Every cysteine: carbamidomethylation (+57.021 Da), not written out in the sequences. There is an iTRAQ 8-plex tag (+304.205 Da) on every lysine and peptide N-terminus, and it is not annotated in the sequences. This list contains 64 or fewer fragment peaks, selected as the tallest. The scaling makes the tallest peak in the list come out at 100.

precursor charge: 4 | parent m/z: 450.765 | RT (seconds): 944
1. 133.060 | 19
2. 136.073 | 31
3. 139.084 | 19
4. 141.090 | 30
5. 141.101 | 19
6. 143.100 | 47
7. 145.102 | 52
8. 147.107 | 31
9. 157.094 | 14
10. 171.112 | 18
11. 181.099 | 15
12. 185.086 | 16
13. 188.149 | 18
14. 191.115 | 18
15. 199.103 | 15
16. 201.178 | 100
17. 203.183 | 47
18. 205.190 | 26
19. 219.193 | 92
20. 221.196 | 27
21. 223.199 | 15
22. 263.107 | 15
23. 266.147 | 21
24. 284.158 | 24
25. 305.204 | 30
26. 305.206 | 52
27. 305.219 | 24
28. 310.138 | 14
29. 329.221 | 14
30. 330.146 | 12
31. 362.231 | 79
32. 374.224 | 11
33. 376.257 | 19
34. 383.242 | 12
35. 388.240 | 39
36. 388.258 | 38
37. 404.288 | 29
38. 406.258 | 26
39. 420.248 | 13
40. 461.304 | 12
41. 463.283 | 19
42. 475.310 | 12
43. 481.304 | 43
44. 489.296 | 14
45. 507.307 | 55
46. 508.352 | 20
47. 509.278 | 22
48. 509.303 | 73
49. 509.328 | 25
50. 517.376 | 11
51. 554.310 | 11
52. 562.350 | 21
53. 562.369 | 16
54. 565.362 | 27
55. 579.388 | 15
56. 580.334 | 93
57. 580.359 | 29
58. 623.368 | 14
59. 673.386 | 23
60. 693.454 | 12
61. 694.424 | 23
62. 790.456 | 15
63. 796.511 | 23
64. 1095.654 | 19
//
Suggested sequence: GFAIPTESQNK
ID confidence: 0.55
Precursor neutral mass: 1799.031 Da
Marked peaks: [(565.362, "y2"), (554.310, "y7^2"), (362.231, "b1"), (509.303, "b2"), (580.334, "b3"), (481.304, "a2")]

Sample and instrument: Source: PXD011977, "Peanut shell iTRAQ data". The sample was obtained from Arachis hypogaea. The sample: run type: fraction series; material: shell; extract: high-pH reversed-phase peptide fraction; itraq channels: mixed treatment conditions. The digestion used trypsin. MS instrument: TripleTOF 5600.